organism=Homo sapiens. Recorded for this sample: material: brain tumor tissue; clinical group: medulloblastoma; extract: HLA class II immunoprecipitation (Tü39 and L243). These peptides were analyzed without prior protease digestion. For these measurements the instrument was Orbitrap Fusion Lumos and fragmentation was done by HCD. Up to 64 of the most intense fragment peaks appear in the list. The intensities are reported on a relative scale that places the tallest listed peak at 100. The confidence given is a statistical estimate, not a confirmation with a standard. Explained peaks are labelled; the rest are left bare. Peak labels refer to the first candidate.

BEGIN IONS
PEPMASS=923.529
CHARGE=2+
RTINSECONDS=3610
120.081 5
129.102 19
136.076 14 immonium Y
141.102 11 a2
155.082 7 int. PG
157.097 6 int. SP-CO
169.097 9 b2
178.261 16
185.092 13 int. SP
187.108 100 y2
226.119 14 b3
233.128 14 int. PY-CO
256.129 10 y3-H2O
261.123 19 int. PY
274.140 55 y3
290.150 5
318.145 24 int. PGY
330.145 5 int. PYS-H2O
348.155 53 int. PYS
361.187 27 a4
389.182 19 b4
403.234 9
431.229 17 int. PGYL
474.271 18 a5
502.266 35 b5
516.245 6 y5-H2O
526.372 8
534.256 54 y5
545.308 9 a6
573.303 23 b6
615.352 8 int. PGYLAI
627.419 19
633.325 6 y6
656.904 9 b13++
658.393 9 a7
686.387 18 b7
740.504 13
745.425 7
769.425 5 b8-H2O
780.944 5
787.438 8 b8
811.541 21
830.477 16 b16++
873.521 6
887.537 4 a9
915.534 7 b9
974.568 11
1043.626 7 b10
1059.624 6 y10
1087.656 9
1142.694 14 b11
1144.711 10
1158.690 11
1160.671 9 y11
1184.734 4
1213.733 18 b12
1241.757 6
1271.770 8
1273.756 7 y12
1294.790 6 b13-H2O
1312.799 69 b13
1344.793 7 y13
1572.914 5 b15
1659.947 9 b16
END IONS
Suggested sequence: APGYLAITKKVAVPYSPA
How sure: 99%
Modified residues: none; Monoisotopic mass: 1845.0400 Da; Explained intensity: 81%; Bonds covered: 14 of 17; Protein's organism: Homo sapiens; Precursor neutral mass: 1845.043 Da; Order not fixed by the main ion series: A1-P2, P14-Y15, P17-A18